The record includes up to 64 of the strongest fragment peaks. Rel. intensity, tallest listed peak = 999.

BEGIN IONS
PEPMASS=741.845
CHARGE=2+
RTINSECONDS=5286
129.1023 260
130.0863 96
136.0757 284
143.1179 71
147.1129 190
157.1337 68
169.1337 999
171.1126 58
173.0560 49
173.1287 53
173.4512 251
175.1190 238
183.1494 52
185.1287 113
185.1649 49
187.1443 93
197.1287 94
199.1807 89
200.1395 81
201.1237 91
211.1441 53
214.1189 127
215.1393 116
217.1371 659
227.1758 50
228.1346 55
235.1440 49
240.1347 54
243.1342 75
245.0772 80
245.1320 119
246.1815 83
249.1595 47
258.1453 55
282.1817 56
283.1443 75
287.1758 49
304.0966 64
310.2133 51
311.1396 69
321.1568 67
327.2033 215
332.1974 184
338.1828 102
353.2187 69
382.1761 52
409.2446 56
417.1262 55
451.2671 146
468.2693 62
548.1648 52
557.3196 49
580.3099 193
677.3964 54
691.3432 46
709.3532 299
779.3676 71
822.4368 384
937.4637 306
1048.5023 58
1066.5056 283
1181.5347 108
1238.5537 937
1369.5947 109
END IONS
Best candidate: LMGDEDIEELYR
Probability: 99%
Molecular formula: C63H99N15O24S
Calculated monoisotopic mass: 1481.6708 Da
Residues whose order the peaks leave open: none
Identified fragments: 136.0757 (imm. Y) | 173.0560 (int GD) | 175.1190 (y1) | 215.1393 (int IE-CO) | 217.1371 (a2) | 243.1342 (int IE) | 245.0772 (int DE) | 245.1320 (b2) | 304.0966 (int MGD) | 321.1568 (y2-NH3) | 338.1828 (y2) | 417.1262 (int GDED) | 451.2671 (y3) | 580.3099 (y4) | 691.3432 (y5-H2O) | 709.3532 (y5) | 822.4368 (y6) | 937.4637 (y7) | 1048.5023 (y8-H2O) | 1066.5056 (y8) | 1181.5347 (y9) | 1238.5537 (y10) | 1369.5947 (y11)

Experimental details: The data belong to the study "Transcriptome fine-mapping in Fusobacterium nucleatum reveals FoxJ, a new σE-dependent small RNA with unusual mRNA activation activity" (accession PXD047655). The sample is from Fusobacterium nucleatum subsp. nucleatum ATCC 23726. Sample conditions: strain: ATCC 23726; material: cells; genome: NZ_CP028109.1. Digestion protease: trypsin. Setup: Orbitrap Fusion, HCD.